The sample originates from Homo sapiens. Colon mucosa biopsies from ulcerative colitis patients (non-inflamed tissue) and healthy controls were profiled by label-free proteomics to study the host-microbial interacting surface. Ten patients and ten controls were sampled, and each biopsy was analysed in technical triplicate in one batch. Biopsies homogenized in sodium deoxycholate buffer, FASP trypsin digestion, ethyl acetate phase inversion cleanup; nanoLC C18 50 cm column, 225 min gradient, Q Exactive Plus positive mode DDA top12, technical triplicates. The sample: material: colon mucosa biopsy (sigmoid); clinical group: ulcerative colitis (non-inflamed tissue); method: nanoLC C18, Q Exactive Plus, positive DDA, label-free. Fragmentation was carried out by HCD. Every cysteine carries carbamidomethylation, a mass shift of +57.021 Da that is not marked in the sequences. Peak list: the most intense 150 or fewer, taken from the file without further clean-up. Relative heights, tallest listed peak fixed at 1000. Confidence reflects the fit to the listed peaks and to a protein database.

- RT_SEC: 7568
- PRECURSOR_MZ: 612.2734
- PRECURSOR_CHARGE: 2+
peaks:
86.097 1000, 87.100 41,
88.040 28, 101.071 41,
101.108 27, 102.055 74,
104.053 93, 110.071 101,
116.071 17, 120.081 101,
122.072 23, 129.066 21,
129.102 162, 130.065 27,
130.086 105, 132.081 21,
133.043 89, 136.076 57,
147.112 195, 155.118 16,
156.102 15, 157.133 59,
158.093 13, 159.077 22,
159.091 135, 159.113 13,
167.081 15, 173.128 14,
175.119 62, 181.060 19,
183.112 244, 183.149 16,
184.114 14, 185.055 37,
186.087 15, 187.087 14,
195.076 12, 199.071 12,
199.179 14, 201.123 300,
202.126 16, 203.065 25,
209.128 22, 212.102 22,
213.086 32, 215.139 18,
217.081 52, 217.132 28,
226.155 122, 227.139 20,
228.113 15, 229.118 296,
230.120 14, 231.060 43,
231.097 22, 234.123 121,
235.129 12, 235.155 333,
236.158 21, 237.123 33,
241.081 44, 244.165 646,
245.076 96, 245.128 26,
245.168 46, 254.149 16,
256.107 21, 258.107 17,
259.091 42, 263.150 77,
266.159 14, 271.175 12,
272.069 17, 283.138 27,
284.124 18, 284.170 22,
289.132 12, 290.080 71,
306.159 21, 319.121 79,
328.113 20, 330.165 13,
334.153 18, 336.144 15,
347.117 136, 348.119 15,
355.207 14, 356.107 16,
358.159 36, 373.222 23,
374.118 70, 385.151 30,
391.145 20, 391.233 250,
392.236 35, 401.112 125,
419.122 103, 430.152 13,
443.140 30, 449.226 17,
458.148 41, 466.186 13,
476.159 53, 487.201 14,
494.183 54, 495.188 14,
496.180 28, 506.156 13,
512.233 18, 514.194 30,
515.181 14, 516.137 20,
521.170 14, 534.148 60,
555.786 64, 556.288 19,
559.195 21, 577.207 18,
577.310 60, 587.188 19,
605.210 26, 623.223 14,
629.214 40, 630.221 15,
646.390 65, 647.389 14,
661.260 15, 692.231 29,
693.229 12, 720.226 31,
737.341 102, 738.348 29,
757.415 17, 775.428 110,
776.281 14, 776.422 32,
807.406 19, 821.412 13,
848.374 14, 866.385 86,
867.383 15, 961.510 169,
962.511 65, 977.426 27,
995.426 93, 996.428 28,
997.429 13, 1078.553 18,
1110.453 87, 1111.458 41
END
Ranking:
1. LDEECWFPK | 99%
Modified residues: only the fixed ones
Theoretical neutral mass: 1222.5329 Da
Precursor mass error: -0.5 ppm
Share of listed intensity explained: 64%
Cleavages seen: 8 of 8
Stretches of unproven order: none
Annotation: 86.097 [immonium L/I] | 244.165 [y2] | 201.123 [a2] | 229.118 [b2] | 391.233 [y3] | 147.112 [y1] | 129.102 [y1-H2O] | 347.117 [internal CW] | 159.091 [immonium W] | 401.112 [internal EEC-H2O] | 226.155 [y2-H2O] | 130.086 [y1-NH3] | 419.122 [internal EEC] | 737.341 [y5] | 120.081 [immonium F] | 245.076 [internal DE] | 995.426 [y7] | 133.043 [immonium C(cam)] | 1110.453 [y8] | 866.385 [y6] | 319.121 [internal CW-CO] | 102.055 [immonium E] | 290.080 [internal EC] | 374.118 [internal DEE] | 577.310 [y4] | 534.148 [internal DEEC] | 494.183 [internal CWF] | 476.159 [internal ECW] | 217.081 [internal DE-CO] | 245.168 [y2 isotope] | 241.081 [internal EE-H2O] | 259.091 [internal EE] | 458.148 [internal ECW-H2O] | 87.100 [immonium L/I isotope] | 1111.458 [y8 isotope] | 358.159 [b3] | 392.236 [y3 isotope] | 738.348 [y5 isotope] | 217.132 [internal FP-CO] | 88.040 [immonium D] | 996.428 [y7 isotope] | 101.108 [immonium K] | 245.128 [internal FP] | 373.222 [y3-H2O] | 231.097 [internal EE-CO] | 306.159 [internal WF-CO] | 227.139 [y2-NH3] | 334.153 [internal WF] | 272.069 [internal EC-H2O] | 202.126 [a2 isotope] | 356.107 [internal DEE-H2O] | 867.383 [y6 isotope] | 348.119 [internal CW isotope] | 230.120 [b2 isotope] | 623.223 [internal ECWF] | 487.201 [b4] | 848.374 [y6-H2O] | 495.188 [internal CWF isotope] | 330.165 [a3] | 997.429 [y7 2nd isotope]